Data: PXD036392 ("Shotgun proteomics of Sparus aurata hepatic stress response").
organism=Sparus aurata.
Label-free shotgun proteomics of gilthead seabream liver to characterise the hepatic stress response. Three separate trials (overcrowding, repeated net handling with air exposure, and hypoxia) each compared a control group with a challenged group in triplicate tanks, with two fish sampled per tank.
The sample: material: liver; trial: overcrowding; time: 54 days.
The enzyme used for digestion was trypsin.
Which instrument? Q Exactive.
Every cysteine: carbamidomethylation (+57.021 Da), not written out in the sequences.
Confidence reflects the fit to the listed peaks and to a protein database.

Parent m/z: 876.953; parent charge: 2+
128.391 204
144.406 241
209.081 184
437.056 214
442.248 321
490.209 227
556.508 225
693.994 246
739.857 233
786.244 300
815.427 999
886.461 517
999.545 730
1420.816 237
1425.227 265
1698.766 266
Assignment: FMQTFVLAPEGTVANK
Certainty: 0.60
Neutral mass: 1751.891 Da
Assigned peaks: [(815.427, "y8"), (999.545, "y10"), (886.461, "y9"), (490.209, "b4-H2O")]